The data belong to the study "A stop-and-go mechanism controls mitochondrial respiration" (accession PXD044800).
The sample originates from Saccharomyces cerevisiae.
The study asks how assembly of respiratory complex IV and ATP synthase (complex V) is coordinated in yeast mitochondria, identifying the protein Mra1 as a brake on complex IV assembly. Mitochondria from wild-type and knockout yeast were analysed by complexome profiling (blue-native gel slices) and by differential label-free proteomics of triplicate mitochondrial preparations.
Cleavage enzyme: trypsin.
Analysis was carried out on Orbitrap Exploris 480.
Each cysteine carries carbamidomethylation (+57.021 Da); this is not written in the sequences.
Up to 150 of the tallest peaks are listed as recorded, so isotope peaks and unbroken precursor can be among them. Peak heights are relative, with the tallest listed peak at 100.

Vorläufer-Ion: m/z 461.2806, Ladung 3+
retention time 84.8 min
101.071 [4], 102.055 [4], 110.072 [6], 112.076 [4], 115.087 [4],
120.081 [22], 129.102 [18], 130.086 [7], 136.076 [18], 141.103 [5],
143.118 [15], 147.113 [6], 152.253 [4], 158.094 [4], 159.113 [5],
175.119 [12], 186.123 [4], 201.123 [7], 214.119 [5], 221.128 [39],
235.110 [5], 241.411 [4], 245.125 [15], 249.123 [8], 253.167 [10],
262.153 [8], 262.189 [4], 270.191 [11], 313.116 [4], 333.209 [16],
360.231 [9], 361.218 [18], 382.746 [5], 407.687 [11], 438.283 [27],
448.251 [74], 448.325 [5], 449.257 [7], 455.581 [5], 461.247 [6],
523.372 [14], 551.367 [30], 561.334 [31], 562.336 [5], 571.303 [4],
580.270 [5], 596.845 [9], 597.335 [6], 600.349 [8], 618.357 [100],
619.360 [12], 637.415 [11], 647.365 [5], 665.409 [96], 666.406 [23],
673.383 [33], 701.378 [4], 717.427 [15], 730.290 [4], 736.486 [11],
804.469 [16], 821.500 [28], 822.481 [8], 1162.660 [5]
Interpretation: IRPAINVGLSVSR, confident, 99%
PTMs: none
Molecular formula: C60H108N20O17
Calculated mass: 1380.8201 Da
Matched intensity: 63%
Bond coverage: 10 of 12
Protein: ATP synthase subunit alpha, mitochondrial (ATP1, P07251)
Residues: 398-410
Species: Saccharomyces cerevisiae
Observed mass: 1380.820 Da
Cleavage: one end was not made by the enzyme
Fragment matches: 158.094 (y1-NH3) | 175.119 (y1) | 186.123 (int. NV-CO) | 201.123 (int. LS) | 214.119 (int. NV) | 245.125 (y2-NH3) | 253.167 (b2-NH3) | 262.153 (y2) | 270.191 (b2) | 333.209 (b6²⁺) | 361.218 (y3) | 382.746 (b7²⁺) | 438.283 (b4) | 448.251 (y4) | 449.257 (y4 M+1) | 523.372 (a5) | 551.367 (b5) | 561.334 (y5) | 562.336 (y5 M+1) | 600.349 (y6-H2O) | 618.357 (y6) | 619.360 (y6 M+1) | 637.415 (a6) | 665.409 (b6) | 717.427 (y7) | 804.469 (b8-NH3) | 821.500 (b8)